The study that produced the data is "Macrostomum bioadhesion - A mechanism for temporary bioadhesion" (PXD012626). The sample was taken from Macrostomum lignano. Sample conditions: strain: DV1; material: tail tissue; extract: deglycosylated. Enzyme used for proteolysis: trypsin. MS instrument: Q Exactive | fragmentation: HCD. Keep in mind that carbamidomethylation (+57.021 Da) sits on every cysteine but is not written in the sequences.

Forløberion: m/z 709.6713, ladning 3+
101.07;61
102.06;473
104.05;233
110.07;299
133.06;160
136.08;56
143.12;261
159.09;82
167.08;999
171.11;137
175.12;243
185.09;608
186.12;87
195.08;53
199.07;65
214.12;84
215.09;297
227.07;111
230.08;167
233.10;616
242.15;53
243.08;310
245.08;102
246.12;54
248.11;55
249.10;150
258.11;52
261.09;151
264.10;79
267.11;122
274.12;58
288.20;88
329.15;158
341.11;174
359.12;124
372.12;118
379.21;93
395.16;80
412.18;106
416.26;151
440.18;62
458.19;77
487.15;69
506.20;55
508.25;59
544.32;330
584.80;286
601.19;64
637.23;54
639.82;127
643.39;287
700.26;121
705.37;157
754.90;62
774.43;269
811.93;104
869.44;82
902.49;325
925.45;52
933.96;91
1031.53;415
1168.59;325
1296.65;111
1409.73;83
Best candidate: EMEDNVLQHEQMVQQLR
Conf.: confident
PTMs: none | Molecular formula: C87H143N27O31S2 | Error: +1.7 ppm | Explained intensity: 70% | Cleavages seen: 15 of 16 | Measured neutral mass: 2125.992 Da | Residues the ladder does not order: E1-M2
Annotation: 175.12 [y1], 288.20 [y2], 416.26 [y3], 544.32 [y4], 643.39 [y5], 774.43 [y6], 902.49 [y7], 1031.53 [y8], 1168.59 [y9], 584.80 [y9++], 1296.65 [y10], 1409.73 [y11], 705.37 [y11++], 754.90 [y12++], 811.93 [y13++], 869.44 [y14++], 933.96 [y15++], 261.09 [b2], 379.21 [y6-NH3++], 639.82 [y10-H2O++], 925.45 [y15-NH3++], 243.08 [b2-H2O], 372.12 [b3-H2O], 487.15 [b4-H2O], 601.19 [b5-H2O], 700.26 [b6-H2O], 102.06 [a1], 233.10 [a2], 186.12 [int NV-CO], 214.12 [int NV], 227.07 [int ED-H2O], 230.08 [int DN], 242.15 [int LQ], 245.08 [int ED], 249.10 [int HE-H2O], 258.11 [int EQ], 267.11 [int HE], 329.15 [int DNV], 341.11 [int EDN-H2O], 359.12 [int EDN], 458.19 [int EDNV], 508.25 [int LQHE], 101.07 [imm(Q)], 104.05 [imm(M)], 110.07 [imm(H)]